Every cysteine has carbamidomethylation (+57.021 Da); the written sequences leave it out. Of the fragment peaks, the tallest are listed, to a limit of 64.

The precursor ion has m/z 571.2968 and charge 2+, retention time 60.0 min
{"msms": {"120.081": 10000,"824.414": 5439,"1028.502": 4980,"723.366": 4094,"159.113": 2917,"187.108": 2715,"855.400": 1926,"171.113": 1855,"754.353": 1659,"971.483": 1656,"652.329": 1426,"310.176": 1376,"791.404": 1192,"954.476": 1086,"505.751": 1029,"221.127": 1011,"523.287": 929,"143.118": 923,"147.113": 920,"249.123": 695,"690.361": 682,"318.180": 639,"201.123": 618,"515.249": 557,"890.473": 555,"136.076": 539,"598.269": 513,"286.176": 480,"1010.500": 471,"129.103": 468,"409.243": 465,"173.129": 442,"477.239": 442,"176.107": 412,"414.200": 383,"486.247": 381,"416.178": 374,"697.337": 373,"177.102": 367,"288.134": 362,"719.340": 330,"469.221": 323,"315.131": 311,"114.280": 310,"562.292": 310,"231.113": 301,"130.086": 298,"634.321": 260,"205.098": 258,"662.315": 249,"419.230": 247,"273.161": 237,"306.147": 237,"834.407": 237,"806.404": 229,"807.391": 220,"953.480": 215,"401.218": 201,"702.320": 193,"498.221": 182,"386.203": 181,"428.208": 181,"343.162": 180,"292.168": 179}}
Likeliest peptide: LGFTAENVYK
Assignment confidence: high, 99%
PTMs: none; Chemical formula: C53H80N12O16; Error: -2.2 ppm; Intensity explained: 70%; Backbone bonds with an ion: 9 of 9; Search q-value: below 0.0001; Neutral mass: 1140.579 Da
Interpreted peaks:
ion	m/z
imm(F)	120.081
y(7)	824.414
y(9)	1028.502
y(6)	723.366
b(2)	171.113
y(8)	971.483
y(5)	652.329
y(2)	310.176
y(9)-H2O^2	505.751
FT-CO internal	221.127
y(4)	523.287
a(2)	143.118
y(1)	147.113
FT internal	249.123
b(3)	318.180
imm(Y)	136.076
y(9)-H2O	1010.500
y(1)-H2O	129.103
y(3)	409.243
y(8)-H2O^2	477.239
AENV internal	414.200
y(8)^2	486.247
TAEN internal	416.178
GF-CO internal	177.102
GFT-H2O internal	288.134
AEN internal	315.131
precursor-H2O^2	562.292
FT-H2O internal	231.113
y(1)-NH3	130.086
y(5)-H2O	634.321
GF internal	205.098
b(4)	419.230
GFT internal	306.147
y(7)-H2O	806.404
y(7)-NH3	807.391
y(8)-H2O	953.480
b(4)-H2O	401.218
ENV internal	343.162
Looks chimeric with: SVVTGVEM[Oxidation]FR [z=2] - b(2) 187.108, b(3) 286.176, y(3) 469.221, y(4) 598.269, y(5) 697.337, y(6) 754.353, y(7) 855.400, y(8) 954.476

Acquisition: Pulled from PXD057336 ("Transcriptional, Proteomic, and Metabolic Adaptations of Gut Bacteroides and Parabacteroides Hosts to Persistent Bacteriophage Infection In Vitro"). For digestion, trypsin was used. MS instrument: Orbitrap Exploris 480 | fragmentation: HCD.